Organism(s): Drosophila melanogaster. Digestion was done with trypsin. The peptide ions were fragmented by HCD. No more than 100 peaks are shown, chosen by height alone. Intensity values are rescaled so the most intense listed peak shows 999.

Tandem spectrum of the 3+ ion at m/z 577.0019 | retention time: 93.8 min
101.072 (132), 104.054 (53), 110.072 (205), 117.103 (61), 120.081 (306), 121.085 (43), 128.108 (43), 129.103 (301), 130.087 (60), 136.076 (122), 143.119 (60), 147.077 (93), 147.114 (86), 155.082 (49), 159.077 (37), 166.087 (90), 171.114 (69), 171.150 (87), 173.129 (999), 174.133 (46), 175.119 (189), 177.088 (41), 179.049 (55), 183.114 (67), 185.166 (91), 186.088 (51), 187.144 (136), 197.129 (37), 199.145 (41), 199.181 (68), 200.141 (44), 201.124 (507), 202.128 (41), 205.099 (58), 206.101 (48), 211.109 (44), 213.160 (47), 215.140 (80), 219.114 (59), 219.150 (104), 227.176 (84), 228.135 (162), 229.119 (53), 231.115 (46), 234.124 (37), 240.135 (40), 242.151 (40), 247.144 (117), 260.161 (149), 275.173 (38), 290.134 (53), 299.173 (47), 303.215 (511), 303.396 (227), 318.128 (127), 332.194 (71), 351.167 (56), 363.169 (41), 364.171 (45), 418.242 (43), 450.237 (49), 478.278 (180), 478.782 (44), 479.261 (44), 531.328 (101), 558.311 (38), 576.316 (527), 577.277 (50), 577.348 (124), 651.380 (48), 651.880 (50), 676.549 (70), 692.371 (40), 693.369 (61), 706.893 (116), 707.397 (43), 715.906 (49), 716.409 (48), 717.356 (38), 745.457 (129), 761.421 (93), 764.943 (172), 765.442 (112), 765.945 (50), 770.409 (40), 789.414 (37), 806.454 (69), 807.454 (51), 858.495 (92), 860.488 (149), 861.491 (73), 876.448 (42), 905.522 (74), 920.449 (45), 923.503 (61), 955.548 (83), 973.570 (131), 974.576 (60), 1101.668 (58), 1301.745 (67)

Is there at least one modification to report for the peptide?
Negative.

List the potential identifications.
TVVQAEKLDTLLDKR 99%

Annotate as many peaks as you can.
[(101.07, "Q immonium"), (173.13, "a2"), (174.13, "a2 iso1"), (175.12, "y1"), (183.11, "b2-H2O"), (201.12, "b2"), (202.13, "b2 iso1"), (299.17, "int VQA"), (303.22, "y2"), (418.24, "y3"), (531.33, "y4"), (651.38, "y11²⁺"), (651.88, "y11²⁺ iso1"), (706.89, "y12-NH3²⁺"), (707.40, "y12-NH3²⁺ iso1"), (745.46, "y6"), (764.94, "y13²⁺"), (765.44, "y13²⁺ iso1"), (765.95, "y13²⁺ iso2"), (860.49, "y7"), (861.49, "y7 iso1"), (973.57, "y8"), (974.58, "y8 iso1"), (1101.67, "y9"), (1301.75, "y11")]

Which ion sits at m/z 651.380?
That peak, m/z 651.380, is y11²⁺: the last 11 residues (AEKLDTLLDKR), charge 2+.